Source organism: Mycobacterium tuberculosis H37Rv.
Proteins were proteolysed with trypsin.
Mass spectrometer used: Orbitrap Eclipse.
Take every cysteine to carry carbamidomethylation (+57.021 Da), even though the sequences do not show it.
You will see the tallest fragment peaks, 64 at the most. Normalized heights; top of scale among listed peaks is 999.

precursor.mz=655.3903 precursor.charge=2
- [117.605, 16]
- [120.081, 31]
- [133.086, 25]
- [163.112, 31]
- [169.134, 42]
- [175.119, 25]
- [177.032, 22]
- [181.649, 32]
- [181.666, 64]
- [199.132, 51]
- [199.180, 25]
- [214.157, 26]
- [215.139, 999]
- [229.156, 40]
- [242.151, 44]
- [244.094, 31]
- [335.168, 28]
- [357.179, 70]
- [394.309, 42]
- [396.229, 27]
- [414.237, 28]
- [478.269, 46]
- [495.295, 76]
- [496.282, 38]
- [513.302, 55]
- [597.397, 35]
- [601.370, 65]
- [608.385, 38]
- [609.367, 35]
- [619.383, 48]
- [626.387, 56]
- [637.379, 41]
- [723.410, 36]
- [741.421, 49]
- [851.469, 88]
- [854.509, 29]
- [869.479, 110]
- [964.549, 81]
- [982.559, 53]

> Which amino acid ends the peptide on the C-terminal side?
V (valine).

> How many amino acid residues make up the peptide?
Peptide length = 12 residues.

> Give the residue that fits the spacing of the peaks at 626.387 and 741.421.
Gap 115.034: aspartate (D), residue mass 115.027.

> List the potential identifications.
1) QLATVIDQLLPV | 0.99

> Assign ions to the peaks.
215.139 [y2+], 242.151 [b2+], 414.237 [b4+], 513.302 [b5+], 626.387 [b6+], 741.421 [b7+], 869.479 [b8+], 982.559 [b9+], 396.229 [b4-H2O+], 495.295 [b5-H2O+], 496.282 [b5-NH3+], 608.385 [b6-H2O+], 609.367 [b6-NH3+], 723.410 [b7-H2O+], 851.469 [b8-H2O+], 964.549 [b9-H2O+], 214.157 [a2+], 244.094 [int(DQ)], 357.179 [int(IDQ)]

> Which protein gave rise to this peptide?
VWA domain-containing protein (Rv2425c, P71923), residues 469 to 480.

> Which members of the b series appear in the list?
b2, b4, b5, b6, b7, b8 and b9.

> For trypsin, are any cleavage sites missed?
None.

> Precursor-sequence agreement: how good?
The computed m/z is 655.3899; the error is therefore +0.6 ppm.